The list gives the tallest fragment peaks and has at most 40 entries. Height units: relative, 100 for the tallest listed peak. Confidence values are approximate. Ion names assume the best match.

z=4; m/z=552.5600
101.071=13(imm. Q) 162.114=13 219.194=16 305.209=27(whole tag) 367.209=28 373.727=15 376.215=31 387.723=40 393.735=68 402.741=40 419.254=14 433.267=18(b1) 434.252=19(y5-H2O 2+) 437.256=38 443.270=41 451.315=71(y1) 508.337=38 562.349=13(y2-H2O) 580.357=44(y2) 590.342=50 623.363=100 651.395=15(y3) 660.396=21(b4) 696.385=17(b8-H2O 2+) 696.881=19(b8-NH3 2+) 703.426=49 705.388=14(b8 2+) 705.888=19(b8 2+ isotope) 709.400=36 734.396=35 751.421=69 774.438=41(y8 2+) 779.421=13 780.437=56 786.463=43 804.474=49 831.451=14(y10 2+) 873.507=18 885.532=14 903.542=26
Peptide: [+304.2054]-QIGGDDK[+304.2054]SFAQ[+0.9840]K[+304.2054]
Certainty: 0.99
Elemental formula: C76[13C]21H159N24[15N]3O30
Calculated mass: 2206.2362 Da
Share of listed intensity explained: 28%
Protein's organism: Phaeodactylum tricornutum
Neutral mass: 2206.211 Da

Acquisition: The sample under study is from Phaeodactylum tricornutum. Experimental condition: material: cells. Proteins were cut into peptides with trypsin. These spectra were measured on LTQ Orbitrap Velos.